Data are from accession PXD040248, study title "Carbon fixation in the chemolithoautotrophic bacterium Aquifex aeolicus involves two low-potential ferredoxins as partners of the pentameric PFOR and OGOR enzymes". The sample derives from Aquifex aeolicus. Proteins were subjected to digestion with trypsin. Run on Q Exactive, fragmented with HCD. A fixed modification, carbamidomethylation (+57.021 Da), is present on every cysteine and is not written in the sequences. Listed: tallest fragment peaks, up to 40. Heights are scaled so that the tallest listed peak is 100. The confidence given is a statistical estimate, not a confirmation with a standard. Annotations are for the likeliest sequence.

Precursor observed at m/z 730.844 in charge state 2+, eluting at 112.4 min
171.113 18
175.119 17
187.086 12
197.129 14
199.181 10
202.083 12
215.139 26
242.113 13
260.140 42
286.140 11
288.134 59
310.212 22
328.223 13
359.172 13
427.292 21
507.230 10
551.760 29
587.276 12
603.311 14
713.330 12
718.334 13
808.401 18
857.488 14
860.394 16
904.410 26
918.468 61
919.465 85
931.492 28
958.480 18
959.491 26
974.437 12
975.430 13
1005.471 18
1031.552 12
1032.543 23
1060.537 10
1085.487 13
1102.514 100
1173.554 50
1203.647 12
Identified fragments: 175.119 is y1 +R; 603.311 is y5; 718.334 is y6 +D; 904.410 is y7 +W; 1005.471 is y8 +T; 1102.514 is y9 +P; 551.760 is y9(2+); 1173.554 is y10 +A; 587.276 is y10(2+); 288.134 is b2 +TW; 359.172 is b3 +A; 1085.487 is y9-NH3; 260.140 is a2; 171.113 is int(AV)
Proposed peptides:
- TWAPTWDEAVER | 99%
PTMs: none | Chemical formula: C66H93N17O21 | Calculated monoisotopic mass: 1459.6732 Da | Bond coverage: 7 of 11 | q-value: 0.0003 | Source protein: Pyruvate carboxylase n-terminal domain (pycB, O67483) | Protein positions: 390-401 | Observed mass: 1459.673 Da | Cleavage: one end was not made by the enzyme | Order not fixed by the main ion series: T1-W2, E8-E11